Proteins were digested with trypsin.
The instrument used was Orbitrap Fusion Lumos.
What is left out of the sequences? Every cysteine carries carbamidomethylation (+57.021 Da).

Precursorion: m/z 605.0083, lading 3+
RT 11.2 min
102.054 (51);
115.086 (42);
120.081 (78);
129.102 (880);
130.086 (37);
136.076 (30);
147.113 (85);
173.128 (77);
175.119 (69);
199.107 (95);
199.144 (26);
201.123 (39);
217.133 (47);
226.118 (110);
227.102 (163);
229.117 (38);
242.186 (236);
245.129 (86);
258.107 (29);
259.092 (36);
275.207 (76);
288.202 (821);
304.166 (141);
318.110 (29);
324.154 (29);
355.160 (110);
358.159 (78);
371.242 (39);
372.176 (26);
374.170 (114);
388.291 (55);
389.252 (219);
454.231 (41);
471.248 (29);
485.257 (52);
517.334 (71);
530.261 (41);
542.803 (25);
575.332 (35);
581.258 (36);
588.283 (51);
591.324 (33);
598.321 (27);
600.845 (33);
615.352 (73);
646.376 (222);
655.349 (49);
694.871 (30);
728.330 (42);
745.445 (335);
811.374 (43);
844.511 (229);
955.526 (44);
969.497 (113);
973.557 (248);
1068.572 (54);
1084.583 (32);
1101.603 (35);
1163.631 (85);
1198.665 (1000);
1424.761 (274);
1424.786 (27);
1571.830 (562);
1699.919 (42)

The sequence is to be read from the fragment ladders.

Precursor neutral mass is 1812.003 Da (m/z 605.0083, charge state 3+).

y series, read from the C-terminus, starting from water plus a proton (19.018):
y1 147.113: +128.095 = K
y2 275.207: +128.094 = K
y3 388.291: +113.084 = L/I
y4 517.334: +129.043 = E
y5 646.376: +129.042 = E
y6 745.445: +99.069 = V
y7 844.511: +99.066 = V
y8 973.557: +129.046 = E
y10 1198.665: +225.108 = a gap that may be P + Q (this step gives no order)
y12 1424.761: +226.096 = a gap that may be E + P (this step gives no order)
y13 1571.830: +147.069 = F
y14 1699.919: +128.089 = K
From the final y ion to the full peptide (MH+): 113.09 = L/I

Beginning at a proton (1.007), read the b ions from the N-terminus:
b2 242.186: +241.179 = a gap that may be K + L/I (this step gives no order)
b3 389.252: +147.066 = F
b5 615.352: +226.100 = a gap that may be E + P (this step gives no order)
b 969.497: +354.145 = a stretch that the mass alone does not identify
b 1068.572: +99.075 = V

Putting the steps together: LKF(226.100 Da)(225.108 Da)EVVEELKK. This is not a full sequence. Leu and Ile weigh the same, so both are written L.

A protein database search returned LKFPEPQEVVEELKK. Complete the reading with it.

- PE: calculated 226.095, observed 226.100
- PQ: calculated 225.111, observed 225.108
The whole peptide comes to 1812.003 Da, against 1812.003 measured.

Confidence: 0.99
Peak assignments: [(102.054, "imm E"), (120.081, "imm F"), (129.102, "y1-H2O+"), (130.086, "y1-NH3+"), (147.113, "y1+"), (199.107, "internal PE-CO"), (199.144, "internal VV"), (201.123, "internal EV-CO"), (217.133, "internal FP-CO"), (226.118, "internal PQ"), (227.102, "internal PE"), (229.117, "internal EV"), (242.186, "b2+"), (245.129, "internal FP"), (258.107, "internal QE"), (259.092, "internal EE"), (275.207, "y2+"), (324.154, "internal PEP"), (355.160, "internal EPQ"), (358.159, "internal VEE"), (371.242, "b3-H2O+"), (372.176, "internal EEL"), (374.170, "internal FPE"), (388.291, "y3+"), (389.252, "b3+"), (454.231, "internal PQEV"), (485.257, "b8++"), (517.334, "y4+"), (542.803, "y9-NH3++"), (581.258, "internal PEPQE"), (591.324, "y10-NH3++"), (598.321, "b5-NH3+"), (615.352, "b5+"), (646.376, "y5+"), (655.349, "y11-H2O++"), (745.445, "y6+"), (844.511, "y7+"), (969.497, "b8+"), (973.557, "y8+"), (1068.572, "b9+"), (1084.583, "y9-NH3+"), (1198.665, "y10+"), (1424.761, "y12+"), (1571.830, "y13+"), (1699.919, "y14+")]